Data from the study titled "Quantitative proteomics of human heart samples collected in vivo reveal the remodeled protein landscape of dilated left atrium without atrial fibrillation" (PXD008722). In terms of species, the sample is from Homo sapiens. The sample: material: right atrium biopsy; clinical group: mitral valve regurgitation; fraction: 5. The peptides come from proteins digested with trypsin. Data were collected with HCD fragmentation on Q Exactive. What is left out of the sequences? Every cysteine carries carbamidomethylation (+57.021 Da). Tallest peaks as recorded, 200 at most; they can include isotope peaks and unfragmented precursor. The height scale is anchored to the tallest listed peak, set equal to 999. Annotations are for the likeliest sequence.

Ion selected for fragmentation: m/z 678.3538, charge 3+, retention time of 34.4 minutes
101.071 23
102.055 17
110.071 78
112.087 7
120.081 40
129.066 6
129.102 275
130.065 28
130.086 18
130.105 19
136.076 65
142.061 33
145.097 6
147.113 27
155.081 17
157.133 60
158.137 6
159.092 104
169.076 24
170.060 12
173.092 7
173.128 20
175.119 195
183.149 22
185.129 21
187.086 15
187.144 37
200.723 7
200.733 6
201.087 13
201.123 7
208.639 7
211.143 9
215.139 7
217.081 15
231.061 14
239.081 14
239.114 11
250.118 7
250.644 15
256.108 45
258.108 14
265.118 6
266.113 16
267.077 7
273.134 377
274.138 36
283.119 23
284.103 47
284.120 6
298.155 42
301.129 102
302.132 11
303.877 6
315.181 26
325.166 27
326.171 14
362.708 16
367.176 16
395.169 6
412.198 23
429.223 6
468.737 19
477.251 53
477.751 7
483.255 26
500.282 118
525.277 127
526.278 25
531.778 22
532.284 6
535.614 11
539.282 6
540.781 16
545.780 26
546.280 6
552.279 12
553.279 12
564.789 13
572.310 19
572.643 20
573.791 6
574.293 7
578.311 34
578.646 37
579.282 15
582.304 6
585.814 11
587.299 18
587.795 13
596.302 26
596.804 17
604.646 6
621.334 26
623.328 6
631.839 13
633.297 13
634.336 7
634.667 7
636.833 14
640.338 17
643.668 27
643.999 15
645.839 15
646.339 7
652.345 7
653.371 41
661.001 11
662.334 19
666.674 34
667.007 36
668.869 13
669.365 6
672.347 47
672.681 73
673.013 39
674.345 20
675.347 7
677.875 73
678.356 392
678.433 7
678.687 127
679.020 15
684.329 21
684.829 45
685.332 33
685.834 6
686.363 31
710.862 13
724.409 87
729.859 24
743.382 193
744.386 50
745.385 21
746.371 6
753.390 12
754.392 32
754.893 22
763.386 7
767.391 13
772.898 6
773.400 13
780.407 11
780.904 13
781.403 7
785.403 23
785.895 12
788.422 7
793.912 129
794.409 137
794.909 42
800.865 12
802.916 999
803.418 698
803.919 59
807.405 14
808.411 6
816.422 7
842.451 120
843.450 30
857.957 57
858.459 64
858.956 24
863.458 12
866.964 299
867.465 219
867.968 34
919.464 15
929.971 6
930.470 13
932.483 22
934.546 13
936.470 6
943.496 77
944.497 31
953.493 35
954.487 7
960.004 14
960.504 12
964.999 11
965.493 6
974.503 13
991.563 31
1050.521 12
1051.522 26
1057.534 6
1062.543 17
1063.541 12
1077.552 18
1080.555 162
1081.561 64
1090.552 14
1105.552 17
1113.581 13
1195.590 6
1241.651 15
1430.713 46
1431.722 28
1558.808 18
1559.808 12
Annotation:
175.119: y(1)
500.282: y(4)
250.644: y(4)(2+)
686.363: y(5)
743.382: y(6)
842.451: y(7)
943.496: y(8)
1080.555: y(9)
540.781: y(9)(2+)
1195.590: y(10)
754.392: y(13)(2+)
802.916: y(14)(2+)
535.614: y(14)(3+)
866.964: y(15)(2+)
578.311: y(15)(3+)
960.004: y(16)(2+)
640.338: y(16)(3+)
301.129: b(2)
429.223: b(3)
953.493: b(8)
477.251: b(8)(2+)
1090.552: b(9)
545.780: b(9)(2+)
596.302: b(10)(2+)
645.839: b(11)(2+)
674.345: b(12)(2+)
767.391: b(13)(2+)
929.971: b(16)(2+)
483.255: y(4)-17
1062.543: y(9)-18
531.778: y(9)-18(2+)
793.912: y(14)-18(2+)
794.409: y(14)-17(2+)
857.957: y(15)-18(2+)
283.119: b(2)-18
284.103: b(2)-17
412.198: b(3)-17
936.470: b(8)-17
468.737: b(8)-17(2+)
587.299: b(10)-18(2+)
636.833: b(11)-18(2+)
807.405: b(14)-17(2+)
863.458: b(15)-18(2+)
273.134: a(2)
672.347: p-18(3+)
672.681: p-17(3+)
678.356: p(3+)
155.081: int. PG
173.128: int. TV-28
183.149: int. PL-28
201.123: int. TV
211.143: int. PL
239.114: int. HT
315.181: int. WK
326.171: int. PLD
525.277: int. PGRVD
662.334: int. PGRVDH
110.071: immonium H
112.087: immonium R-17
159.092: immonium W
274.138: a(2) isotope
284.120: b(2)-18 isotope
302.132: b(2) isotope
477.751: b(8)(2+) isotope
526.278: int. PGRVD isotope
532.284: y(9)-18(2+) isotope
546.280: b(9)(2+) isotope
578.646: y(15)(3+) isotope
587.795: b(10)-18(2+) isotope
596.804: b(10)(2+) isotope
646.339: b(11)(2+) isotope
673.013: p-17(3+) isotope
678.687: p(3+) isotope
679.020: p(3+) 2nd isotope
744.386: y(6) isotope
745.385: y(6) 2nd isotope
754.893: y(13)(2+) isotope
794.909: y(14)-17(2+) isotope
803.418: y(14)(2+) isotope
803.919: y(14)(2+) 2nd isotope
843.450: y(7) isotope
858.459: y(15)-18(2+) isotope
858.956: y(15)-18(2+) 2nd isotope
867.465: y(15)(2+) isotope
867.968: y(15)(2+) 2nd isotope
930.470: b(16)(2+) isotope
944.497: y(8) isotope
960.504: y(16)(2+) isotope
1063.541: y(9)-18 isotope
1081.561: y(9) isotope
Peptide call: NWKPGRVDHTVGWPLDR (confident)
Modifications: none; Precursor error: +0.2 ppm; Intensity explained: 74%; Bonds covered: 12 of 16; From protein: Electron transfer flavoprotein-ubiquinone oxidoreductase, mitochondrial (ETFDH, Q16134); Residues the ladder does not order: G5-V7, P14-D16